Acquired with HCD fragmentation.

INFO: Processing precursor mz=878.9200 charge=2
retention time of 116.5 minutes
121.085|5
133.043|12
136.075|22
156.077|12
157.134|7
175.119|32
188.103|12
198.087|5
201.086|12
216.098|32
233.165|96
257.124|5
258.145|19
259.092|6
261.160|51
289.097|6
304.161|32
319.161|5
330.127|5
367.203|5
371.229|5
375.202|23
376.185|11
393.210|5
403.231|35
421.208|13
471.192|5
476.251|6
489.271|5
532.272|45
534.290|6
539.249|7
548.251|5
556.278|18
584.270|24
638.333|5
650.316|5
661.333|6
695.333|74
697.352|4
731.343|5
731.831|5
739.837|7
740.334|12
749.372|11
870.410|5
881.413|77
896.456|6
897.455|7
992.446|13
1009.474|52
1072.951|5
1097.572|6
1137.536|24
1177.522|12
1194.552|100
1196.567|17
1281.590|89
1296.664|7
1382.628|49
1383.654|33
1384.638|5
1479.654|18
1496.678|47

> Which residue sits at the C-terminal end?
Arginine, written R.

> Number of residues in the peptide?
14 amino acid residues.

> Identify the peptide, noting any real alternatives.
FLNTSGQQWYEVER
Conf.: 99%

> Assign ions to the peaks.
m/z 136.075: immonium Y
m/z 175.119: y1
m/z 188.103: internal NT-CO
m/z 198.087: internal NT-H2O
m/z 216.098: internal NT
m/z 233.165: a2
m/z 257.124: internal QQ
m/z 261.160: b2
m/z 304.161: y2
m/z 375.202: b3
m/z 403.231: y3
m/z 476.251: b4
m/z 532.272: y4
m/z 695.333: y5
m/z 739.837: y12-H2O^2
m/z 740.334: y12-NH3^2
m/z 870.410: prec-NH3^2
m/z 881.413: y6
m/z 992.446: y7-NH3
m/z 1009.474: y7
m/z 1137.536: y8
m/z 1177.522: y9-NH3
m/z 1194.552: y9
m/z 1281.590: y10
m/z 1382.628: y11
m/z 1479.654: y12-NH3
m/z 1496.678: y12

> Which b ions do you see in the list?
b2, b3 and b4.

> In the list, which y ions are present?
y1, y2, y3, y4, y5, y6, y7, y8, y9, y10, y11 and y12.

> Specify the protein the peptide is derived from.
Copine-3 (CPNE3, O75131), residues 34 to 47.